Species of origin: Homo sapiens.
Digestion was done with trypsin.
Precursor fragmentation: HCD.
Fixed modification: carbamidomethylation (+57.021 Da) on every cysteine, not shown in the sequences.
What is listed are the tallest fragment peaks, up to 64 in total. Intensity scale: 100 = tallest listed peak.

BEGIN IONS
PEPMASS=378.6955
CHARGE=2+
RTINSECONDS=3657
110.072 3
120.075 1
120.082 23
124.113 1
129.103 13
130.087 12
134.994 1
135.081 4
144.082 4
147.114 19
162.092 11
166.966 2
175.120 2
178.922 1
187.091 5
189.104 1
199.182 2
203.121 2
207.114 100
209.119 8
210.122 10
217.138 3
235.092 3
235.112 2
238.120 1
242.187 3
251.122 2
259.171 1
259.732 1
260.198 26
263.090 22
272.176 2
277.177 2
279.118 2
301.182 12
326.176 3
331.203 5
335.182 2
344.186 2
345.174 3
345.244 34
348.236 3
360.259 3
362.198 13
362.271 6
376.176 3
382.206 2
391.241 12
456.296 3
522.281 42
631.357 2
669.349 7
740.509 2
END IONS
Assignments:
120.082 → imm(F)
129.103 → y1-H2O
130.087 → y1-NH3
147.114 → y1
207.114 → a2
235.112 → b2
242.187 → y2-H2O
251.122 → int. FM-CO
260.198 → y2
263.090 → int. MM
279.118 → int. FM
335.182 → y5^2+
376.176 → int. MML
391.241 → y3
522.281 → y4
669.349 → y5
Suggested sequence: SFMMLK (prob. 0.50); SFMMIK (prob. 0.50)
These differ only by I and L, which have the same mass.
Precursor neutral mass: 755.376 Da